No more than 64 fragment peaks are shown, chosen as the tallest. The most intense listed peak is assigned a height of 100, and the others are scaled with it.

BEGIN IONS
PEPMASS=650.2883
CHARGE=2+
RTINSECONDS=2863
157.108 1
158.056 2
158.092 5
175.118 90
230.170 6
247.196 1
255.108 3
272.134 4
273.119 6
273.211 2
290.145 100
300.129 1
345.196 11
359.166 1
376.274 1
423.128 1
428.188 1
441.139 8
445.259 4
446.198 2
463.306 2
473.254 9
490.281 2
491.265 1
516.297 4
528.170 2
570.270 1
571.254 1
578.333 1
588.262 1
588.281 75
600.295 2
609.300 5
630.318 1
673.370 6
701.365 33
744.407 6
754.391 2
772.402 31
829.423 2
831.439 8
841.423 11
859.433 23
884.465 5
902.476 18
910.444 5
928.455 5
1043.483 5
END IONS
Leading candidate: (tmt)-DQDLASC(triox)DR - 90%
Calculated mass: 1298.5611 Da
Bond coverage: 8 of 8
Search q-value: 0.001
Source protein: Putative RNA-binding protein Luc7-like 2 (LUC7L2, Q9Y383)
Protein positions: 342-350
Measured neutral mass: 1298.562 Da
Stretches of unproven order: none
Assignments: 157.108 is y1-H2O, 158.092 is y1-NH3, 175.118 is y1, 230.170 is intact tag, 272.134 is y2-H2O, 273.119 is y2-NH3, 290.145 is y2, 345.196 is b1, 423.128 is y3-H2O, 441.139 is y3, 445.259 is a2, 473.254 is b2, 528.170 is y4, 570.270 is b3-H2O, 571.254 is b3-NH3, 588.281 is b3, 673.370 is a4, 701.365 is b4, 744.407 is a5, 754.391 is b5-H2O, 772.402 is b5, 831.439 is a6, 841.423 is b6-H2O, 859.433 is b6

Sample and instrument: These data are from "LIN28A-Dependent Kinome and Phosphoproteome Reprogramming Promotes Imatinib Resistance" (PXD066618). Sample species: Homo sapiens. The study compares the proteome and phosphoproteome of the K562 chronic myeloid leukemia cell line with an imatinib-resistant derivative (ImR), cultured with or without imatinib, to find mediators of tyrosine kinase inhibitor resistance. Further TMT plexes compare ImR cells with LIN28A shRNA knockdown against scrambled control, and K562 cells overexpressing LIN28A against empty vector. Each run is a high-pH fraction of one multiplexed TMT-11plex pool, so conditions are mixed within each run. Digestion was done with trypsin. Tandem mass spectra were obtained on Q Exactive Plus by means of HCD fragmentation.